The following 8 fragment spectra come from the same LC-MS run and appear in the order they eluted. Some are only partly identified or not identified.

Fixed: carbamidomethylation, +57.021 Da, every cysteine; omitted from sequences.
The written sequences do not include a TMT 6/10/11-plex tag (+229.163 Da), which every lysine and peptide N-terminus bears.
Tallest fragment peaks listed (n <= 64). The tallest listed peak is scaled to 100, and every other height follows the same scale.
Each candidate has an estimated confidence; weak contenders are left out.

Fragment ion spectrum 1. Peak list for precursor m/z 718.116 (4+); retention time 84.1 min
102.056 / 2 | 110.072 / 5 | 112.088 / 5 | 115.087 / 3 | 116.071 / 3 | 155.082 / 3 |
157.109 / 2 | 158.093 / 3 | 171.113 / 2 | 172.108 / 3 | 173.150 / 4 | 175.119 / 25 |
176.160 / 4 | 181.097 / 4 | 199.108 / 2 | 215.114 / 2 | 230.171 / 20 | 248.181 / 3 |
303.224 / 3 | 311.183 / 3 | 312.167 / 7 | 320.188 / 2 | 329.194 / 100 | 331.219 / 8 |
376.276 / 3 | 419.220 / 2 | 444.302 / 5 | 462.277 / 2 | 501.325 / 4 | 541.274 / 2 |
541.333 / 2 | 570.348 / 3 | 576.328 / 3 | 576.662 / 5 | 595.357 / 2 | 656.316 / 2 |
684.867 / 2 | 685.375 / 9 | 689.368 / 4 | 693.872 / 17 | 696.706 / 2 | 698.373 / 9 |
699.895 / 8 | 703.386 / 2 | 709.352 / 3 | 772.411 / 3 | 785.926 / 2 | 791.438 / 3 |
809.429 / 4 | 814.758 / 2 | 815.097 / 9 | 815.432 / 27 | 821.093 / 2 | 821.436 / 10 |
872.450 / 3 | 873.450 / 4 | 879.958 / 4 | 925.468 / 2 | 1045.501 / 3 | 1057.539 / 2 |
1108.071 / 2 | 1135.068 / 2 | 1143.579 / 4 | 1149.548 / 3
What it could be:
- TLGSDS(ph)TGDTSEKELLRPDPGR 55%
- TLGSDST(ph)GDTSEKELLRPDPGR 20%
- TLGS(ph)DSTGDTSEKELLRPDPGR 15%
- TLGSDSTGDTS(ph)EKELLRPDPGR 5%
Precursor neutral mass: 2868.435 Da
Fragment annotation under the best match: E immonium at 102.056, R-NH3 immonium at 112.088, int PG at 155.082, y1-H2O at 157.109, y1-NH3 at 158.093, int LG at 171.113, y1 at 175.119, y2-NH3 at 215.114, tag ion at 230.171, a1 at 303.224, y3-H2O at 311.183, y3-NH3 at 312.167, y3 at 329.194, b1 at 331.219, b2 at 444.302, y8++ at 462.277, b3 at 501.325, y5 at 541.274, b4-H2O at 570.348, y13+++ at 576.328, y13+++ isotope at 576.662, b5-H2O at 685.375, b5 at 703.386, b6-H3PO4 at 772.411, b7-H3PO4 at 873.450, b9-H3PO4 at 1045.501

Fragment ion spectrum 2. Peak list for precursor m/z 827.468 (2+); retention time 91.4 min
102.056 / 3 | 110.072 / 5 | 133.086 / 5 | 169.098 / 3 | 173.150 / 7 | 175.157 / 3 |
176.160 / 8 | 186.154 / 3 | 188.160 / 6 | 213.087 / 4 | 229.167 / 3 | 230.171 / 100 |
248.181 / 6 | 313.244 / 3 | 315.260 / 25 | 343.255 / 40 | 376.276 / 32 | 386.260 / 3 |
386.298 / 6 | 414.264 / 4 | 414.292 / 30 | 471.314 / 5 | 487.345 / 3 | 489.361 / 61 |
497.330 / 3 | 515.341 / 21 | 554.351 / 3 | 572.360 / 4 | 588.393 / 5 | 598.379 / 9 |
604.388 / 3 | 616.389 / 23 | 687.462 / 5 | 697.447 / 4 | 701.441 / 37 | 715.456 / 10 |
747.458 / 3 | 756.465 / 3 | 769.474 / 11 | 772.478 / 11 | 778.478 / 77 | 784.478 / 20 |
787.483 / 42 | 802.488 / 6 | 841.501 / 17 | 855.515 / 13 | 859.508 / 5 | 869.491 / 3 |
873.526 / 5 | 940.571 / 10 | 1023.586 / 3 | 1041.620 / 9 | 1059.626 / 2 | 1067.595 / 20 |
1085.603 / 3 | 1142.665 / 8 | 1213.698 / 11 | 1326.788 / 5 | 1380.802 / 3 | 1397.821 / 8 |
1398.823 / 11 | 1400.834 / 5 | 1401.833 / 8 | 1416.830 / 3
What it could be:
- LATTVS(ph)APDLK 99%
Precursor neutral mass: 1652.921 Da
Fragment annotation: int AP at 169.098, int PD at 213.087, tag ion at 230.171, a1 at 315.260, b1 at 343.255, y1 at 376.276, a2 at 386.298, b2 at 414.292, a3 at 487.345, y2 at 489.361, b3-H2O at 497.330, b3 at 515.341, a4 at 588.393, b4-H2O at 598.379, y3 at 604.388, b4 at 616.389, a5 at 687.462, b5-H2O at 697.447, y4 at 701.441, b5 at 715.456, y5 at 772.478, parent-H3PO4++ at 778.478, b6-H3PO4 at 784.478, y6-H3PO4 at 841.501, b7-H3PO4 at 855.515, y7-H3PO4 at 940.571, y8-H3PO4 at 1041.620, b9-H3PO4 at 1067.595, y9-H3PO4 at 1142.665, y10-H3PO4 at 1213.698

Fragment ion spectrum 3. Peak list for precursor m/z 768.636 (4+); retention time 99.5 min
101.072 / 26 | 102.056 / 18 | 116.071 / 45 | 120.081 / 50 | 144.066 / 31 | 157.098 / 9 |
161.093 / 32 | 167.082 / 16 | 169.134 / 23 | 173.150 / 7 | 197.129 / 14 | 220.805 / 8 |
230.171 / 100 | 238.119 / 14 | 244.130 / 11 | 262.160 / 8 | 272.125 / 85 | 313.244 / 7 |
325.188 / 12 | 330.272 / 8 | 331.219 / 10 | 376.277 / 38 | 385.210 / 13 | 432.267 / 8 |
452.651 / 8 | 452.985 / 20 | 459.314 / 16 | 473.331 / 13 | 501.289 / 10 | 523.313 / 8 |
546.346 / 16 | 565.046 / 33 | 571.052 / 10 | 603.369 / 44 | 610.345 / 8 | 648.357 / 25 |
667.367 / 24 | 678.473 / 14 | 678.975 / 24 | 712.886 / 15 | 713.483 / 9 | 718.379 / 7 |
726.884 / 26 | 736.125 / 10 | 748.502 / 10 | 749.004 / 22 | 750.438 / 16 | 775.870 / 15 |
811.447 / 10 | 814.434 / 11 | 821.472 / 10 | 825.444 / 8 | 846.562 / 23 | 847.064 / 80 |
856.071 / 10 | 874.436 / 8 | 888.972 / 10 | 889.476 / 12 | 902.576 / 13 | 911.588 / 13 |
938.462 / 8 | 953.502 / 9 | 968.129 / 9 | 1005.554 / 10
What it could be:
- TTS(ph)FAESCKPVQQPSAFGSM(ox)K 80%
- TTSFAES(ph)CKPVQQPSAFGSM(ox)K 15%
Precursor neutral mass: 3070.515 Da
Fragment annotation under the best match: Q immonium at 101.072, E immonium at 102.056, F immonium at 120.081, tag ion at 230.171, y2++ at 262.160, int PVQ at 325.188, b1 at 331.219, y1 at 376.277, b2 at 432.267, y2-CH4SO at 459.314, b3-H3PO4 at 501.289, y2 at 523.313, y3-CH4SO at 546.346, y4-CH4SO at 603.369, y3 at 610.345, b4-H3PO4 at 648.357, y4 at 667.367, b9-H3PO4++ at 726.884, y5-CH4SO at 750.438, b9++ at 775.870, y5 at 814.434, y6-CH4SO at 821.472, b12-H3PO4++ at 888.972, b12-H3PO4++ isotope at 889.476, y8-CH4SO at 1005.554

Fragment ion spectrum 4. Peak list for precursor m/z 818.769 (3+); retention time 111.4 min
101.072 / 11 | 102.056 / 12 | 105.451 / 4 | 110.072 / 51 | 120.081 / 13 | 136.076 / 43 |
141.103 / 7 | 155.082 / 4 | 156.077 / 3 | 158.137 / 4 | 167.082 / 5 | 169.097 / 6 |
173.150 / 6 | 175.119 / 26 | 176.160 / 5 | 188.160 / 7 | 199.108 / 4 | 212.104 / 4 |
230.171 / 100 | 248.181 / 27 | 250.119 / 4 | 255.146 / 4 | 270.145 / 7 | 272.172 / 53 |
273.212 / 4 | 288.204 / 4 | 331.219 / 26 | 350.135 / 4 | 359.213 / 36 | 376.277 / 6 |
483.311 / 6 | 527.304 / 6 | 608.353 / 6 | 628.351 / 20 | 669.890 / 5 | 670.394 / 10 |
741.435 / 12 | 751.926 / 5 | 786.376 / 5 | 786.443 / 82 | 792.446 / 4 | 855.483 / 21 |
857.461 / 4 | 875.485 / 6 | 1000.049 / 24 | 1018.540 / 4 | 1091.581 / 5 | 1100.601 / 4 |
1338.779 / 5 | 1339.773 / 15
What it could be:
- EPATINYPFEKGPLS(ph)PR 99%
Precursor neutral mass: 2453.285 Da
Fragment annotation: E immonium at 102.056, F immonium at 120.081, Y immonium at 136.076, int PA-CO at 141.103, int GP at 155.082, int PA at 169.097, y1 at 175.119, tag ion at 230.171, y2-NH3 at 255.146, int PAT at 270.145, y2 at 272.172, a1 at 331.219, b1 at 359.213, y7-H3PO4++ at 483.311, b3 at 527.304, y6-H3PO4 at 608.353, b4 at 628.351, y10-H3PO4++ at 669.890, b5 at 741.435, b6 at 855.483, b14-NH3++ at 1000.049, b7 at 1018.540, y10-H3PO4 at 1338.779

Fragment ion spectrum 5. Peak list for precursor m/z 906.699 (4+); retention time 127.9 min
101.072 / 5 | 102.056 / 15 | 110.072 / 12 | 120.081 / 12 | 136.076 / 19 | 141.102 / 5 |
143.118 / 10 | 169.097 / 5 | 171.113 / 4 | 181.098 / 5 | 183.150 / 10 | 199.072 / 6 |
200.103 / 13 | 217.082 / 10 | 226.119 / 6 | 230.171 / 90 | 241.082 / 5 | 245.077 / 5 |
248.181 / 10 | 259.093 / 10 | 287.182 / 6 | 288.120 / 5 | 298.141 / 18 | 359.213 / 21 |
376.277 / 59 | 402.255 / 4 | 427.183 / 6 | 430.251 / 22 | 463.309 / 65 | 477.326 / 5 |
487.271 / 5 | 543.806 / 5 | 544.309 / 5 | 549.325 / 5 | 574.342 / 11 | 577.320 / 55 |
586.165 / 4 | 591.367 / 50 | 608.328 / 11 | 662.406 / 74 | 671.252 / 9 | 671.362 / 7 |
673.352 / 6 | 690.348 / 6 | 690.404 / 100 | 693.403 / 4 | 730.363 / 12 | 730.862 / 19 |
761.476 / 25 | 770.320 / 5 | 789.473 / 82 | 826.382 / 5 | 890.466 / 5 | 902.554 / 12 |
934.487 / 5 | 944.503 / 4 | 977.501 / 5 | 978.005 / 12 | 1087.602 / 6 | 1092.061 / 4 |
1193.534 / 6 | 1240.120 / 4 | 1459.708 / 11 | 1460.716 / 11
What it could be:
- EAFLVLS(ph)DEEDLSCGKDESEAVAQSK 99%
Precursor neutral mass: 3622.767 Da
Fragment annotation: Q immonium at 101.072, E immonium at 102.056, F immonium at 120.081, int AV-CO at 143.118, int AV at 171.113, int ES-H2O at 199.072, int AQ at 200.103, int ES at 217.082, tag ion at 230.171, int EE-H2O at 241.082, int DE at 245.077, int EE at 259.093, y3-H2O++ at 287.182, int SEA at 288.120, b1 at 359.213, y1 at 376.277, a2 at 402.255, b2 at 430.251, y2 at 463.309, a3 at 549.325, y3-NH3 at 574.342, b3 at 577.320, y3 at 591.367, y4 at 662.406, int CGKD at 690.348, b4 at 690.404, y5 at 761.476, b5 at 789.473, b6 at 902.554, y14++ at 977.501, b11-H3PO4 at 1459.708, b11-H3PO4 isotope at 1460.716

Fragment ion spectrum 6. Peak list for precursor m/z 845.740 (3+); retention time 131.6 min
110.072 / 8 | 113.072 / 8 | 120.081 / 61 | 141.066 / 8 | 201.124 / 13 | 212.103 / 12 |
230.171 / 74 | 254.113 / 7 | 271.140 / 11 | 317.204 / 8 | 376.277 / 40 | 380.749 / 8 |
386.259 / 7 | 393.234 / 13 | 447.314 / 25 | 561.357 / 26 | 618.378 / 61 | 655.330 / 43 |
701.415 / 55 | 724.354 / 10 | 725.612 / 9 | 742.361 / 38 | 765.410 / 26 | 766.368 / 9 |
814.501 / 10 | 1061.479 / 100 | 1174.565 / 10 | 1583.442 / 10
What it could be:
- YFDSFGDLSSAS(ph)AIM(ox)GNAK 40%
- YFDSFGDLSS(ph)ASAIM(ox)GNAK 30%
- YFDSFGDLS(ph)SASAIM(ox)GNAK 25%
Precursor neutral mass: 2534.198 Da
Fragment annotation under the best match: F immonium at 120.081, int LS at 201.124, tag ion at 230.171, y1 at 376.277, b1 at 393.234, y2 at 447.314, y3 at 561.357, y4 at 618.378, b3 at 655.330, y5-CH4SO at 701.415, b4-H2O at 724.354, b4 at 742.361, y5 at 765.410, y6-CH4SO at 814.501, b7 at 1061.479, b8 at 1174.565

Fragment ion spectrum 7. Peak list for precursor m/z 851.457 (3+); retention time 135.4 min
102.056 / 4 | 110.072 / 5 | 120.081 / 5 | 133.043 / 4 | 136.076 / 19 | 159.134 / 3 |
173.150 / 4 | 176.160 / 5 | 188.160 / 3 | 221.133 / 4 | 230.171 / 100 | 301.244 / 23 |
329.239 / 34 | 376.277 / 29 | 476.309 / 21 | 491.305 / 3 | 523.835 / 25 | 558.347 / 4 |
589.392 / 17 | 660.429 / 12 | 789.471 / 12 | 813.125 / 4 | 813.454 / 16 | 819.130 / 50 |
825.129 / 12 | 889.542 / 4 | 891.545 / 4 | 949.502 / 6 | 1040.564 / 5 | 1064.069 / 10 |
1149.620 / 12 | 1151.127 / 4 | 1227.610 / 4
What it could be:
- VFLAECYNLS(ph)PTKDK 95%
Precursor neutral mass: 2551.349 Da
Fragment annotation: E immonium at 102.056, F immonium at 120.081, C(cam) immonium at 133.043, Y immonium at 136.076, tag ion at 230.171, a1 at 301.244, b1 at 329.239, y1 at 376.277, b2 at 476.309, y2 at 491.305, y5++ at 523.835, y6-H3PO4++ at 558.347, b3 at 589.392, b4 at 660.429, b5 at 789.471, b6 at 949.502

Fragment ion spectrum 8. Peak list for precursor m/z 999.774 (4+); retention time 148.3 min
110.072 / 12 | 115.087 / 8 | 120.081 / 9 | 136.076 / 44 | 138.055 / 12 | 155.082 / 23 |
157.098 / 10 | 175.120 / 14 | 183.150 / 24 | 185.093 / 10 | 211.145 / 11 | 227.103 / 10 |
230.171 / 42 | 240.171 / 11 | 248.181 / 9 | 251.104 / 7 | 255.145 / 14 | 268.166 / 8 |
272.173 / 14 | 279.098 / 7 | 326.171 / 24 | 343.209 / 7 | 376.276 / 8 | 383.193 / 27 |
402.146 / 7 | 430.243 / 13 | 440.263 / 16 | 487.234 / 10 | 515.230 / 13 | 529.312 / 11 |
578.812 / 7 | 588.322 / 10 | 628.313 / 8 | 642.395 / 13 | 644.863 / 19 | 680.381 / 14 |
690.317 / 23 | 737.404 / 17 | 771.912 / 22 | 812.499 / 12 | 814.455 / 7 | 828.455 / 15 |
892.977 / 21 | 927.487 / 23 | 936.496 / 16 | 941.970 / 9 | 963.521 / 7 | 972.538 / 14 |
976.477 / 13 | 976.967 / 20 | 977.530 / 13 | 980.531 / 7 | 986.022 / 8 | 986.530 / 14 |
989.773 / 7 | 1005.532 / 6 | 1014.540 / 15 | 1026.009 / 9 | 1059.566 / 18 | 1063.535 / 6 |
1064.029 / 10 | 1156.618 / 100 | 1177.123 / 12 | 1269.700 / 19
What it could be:
- SEEDKQLANS(ph)LESVGPIDYILPSCGIIVSAPR 99%
Precursor neutral mass: 3995.067 Da
Fragment annotation: Y immonium at 136.076, int GP at 155.082, int VG at 157.098, y1 at 175.120, int PI-CO at 183.150, int PS at 185.093, int PI at 211.145, tag ion at 230.171, int DY-CO at 251.104, y2-NH3 at 255.145, int GPI at 268.166, y2 at 272.173, int DY at 279.098, int PID at 326.171, y3 at 343.209, int GPID at 383.193, int PSCG at 402.146, y4 at 430.243, int PSCGI at 515.230, y5 at 529.312, y11++ at 578.812, b6++ at 588.322, int PSCGII at 628.313, y6 at 642.395, b7++ at 644.863, b8++ at 680.381, b4 at 690.317, b9++ at 737.404, b10-H3PO4++ at 771.912, y8 at 812.499, b11-H3PO4++ at 828.455, b12-H3PO4++ at 892.977, b13-H3PO4++ at 936.496, b12++ at 941.970, y9 at 972.538, b13-H2O++ at 976.477, b13-NH3++ at 976.967, b14-H3PO4++ at 986.022, b14-H3PO4++ isotope at 986.530, b15-H3PO4++ at 1014.540, b14-H2O++ at 1026.009, y10 at 1059.566, b15++ at 1063.535, b15++ isotope at 1064.029, y11 at 1156.618, b18-H3PO4++ at 1177.123, y12 at 1269.700

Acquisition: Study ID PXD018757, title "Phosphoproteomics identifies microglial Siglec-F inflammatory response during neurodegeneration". Sample organism: Mus musculus. The sample: method: TMT labelled, phosphopeptide enrichment, LC-MS/MS. For digestion, trypsin was used. MS/MS fragmentation: HCD.